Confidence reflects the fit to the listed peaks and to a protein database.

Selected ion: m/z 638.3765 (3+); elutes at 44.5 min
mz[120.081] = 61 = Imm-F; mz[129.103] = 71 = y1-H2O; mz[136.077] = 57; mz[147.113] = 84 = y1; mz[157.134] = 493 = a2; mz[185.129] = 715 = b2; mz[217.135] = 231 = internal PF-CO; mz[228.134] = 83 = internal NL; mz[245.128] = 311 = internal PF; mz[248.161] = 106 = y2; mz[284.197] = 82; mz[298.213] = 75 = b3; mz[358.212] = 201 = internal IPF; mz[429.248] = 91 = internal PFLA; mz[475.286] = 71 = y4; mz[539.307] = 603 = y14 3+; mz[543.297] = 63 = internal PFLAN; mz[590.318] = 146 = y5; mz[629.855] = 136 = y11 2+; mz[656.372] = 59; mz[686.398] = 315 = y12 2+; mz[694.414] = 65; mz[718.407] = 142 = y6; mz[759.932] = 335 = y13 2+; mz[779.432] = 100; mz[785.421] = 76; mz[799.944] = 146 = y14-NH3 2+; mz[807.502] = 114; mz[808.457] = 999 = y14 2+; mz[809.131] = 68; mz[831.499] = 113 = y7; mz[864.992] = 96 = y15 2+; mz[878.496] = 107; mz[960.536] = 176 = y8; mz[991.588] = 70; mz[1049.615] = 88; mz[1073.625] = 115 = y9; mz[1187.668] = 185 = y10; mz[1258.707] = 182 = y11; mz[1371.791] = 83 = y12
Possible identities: {"AIIPFLANLELKDNITK": "99%"}
Formula: C89H149N21O25
Calculated monoisotopic mass: 1912.1033 Da
Precursor mass error: +2.3 ppm
Bond coverage: 14 of 16
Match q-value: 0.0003
Protein's organism: Cellulophaga lytica
Residues whose order the peaks leave open: A1-I2, N14-I15

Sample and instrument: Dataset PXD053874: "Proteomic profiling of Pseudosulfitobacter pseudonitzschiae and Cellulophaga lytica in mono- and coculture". Species in the dataset: Cellulophaga lytica and Pseudosulfitobacter pseudonitzschiae. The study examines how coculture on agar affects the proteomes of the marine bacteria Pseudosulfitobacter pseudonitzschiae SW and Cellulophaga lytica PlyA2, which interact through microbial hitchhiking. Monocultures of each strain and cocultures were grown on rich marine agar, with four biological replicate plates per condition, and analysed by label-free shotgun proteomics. Cells harvested from RMAR agar plates, lysed in SDS/DTT buffer by sonication, digested using protein aggregation capture on microparticles; nano-LC (nLC1000) Orbitrap Exploris 480 data-dependent MS/MS, label-free quantification with MaxQuant. Cleaved with trypsin. Instrument: Orbitrap Exploris 480; fragmentation: HCD.